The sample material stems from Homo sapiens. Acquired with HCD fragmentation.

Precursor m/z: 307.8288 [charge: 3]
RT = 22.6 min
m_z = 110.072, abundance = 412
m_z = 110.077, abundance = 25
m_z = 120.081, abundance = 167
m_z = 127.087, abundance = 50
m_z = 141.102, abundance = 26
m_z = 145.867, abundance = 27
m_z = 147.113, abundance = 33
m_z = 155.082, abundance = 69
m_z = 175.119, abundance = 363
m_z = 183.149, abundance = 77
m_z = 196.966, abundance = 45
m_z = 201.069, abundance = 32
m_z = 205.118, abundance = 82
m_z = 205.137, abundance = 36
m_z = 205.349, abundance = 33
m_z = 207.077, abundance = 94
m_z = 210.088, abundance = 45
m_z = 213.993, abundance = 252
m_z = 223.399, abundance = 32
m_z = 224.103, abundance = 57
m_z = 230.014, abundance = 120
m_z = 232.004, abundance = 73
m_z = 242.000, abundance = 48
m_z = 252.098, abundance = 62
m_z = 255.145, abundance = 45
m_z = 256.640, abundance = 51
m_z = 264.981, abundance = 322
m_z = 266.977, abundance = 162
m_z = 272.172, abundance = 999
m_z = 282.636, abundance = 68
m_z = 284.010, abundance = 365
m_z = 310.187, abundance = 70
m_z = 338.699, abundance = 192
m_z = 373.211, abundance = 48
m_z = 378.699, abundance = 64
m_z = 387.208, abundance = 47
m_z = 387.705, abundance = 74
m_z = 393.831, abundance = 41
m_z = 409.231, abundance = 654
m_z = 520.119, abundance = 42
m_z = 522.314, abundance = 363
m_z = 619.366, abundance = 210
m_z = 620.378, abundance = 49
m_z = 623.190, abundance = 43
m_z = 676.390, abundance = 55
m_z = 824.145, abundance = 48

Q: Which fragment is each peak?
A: 175.12 is y1+, 272.17 is y2+, 409.23 is y3+, 205.12 is y3++, 522.31 is y4+, 619.37 is y5+, 310.19 is y5++, 676.39 is y6+, 338.70 is y6++, 255.15 is y2-NH3+, 387.21 is y7-NH3++, 127.09 is GP-CO internal, 155.08 is GP internal, 110.07 is H immonium

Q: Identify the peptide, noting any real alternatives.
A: MNGPLHPR (prob. 0.99)

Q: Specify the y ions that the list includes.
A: y1, y2, y3, y4, y5 and y6.

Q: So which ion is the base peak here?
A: At m/z 272.172 the ion is y2+, which denotes the last 2 residues (PR), charge 1+.

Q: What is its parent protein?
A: C-terminal-binding protein 1 (CTBP1, Q13363), residues 20 to 27; number of other genes with the same peptide: 1.

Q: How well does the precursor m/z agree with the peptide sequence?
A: A theoretical m/z of 307.8290 puts the error at -0.5 ppm.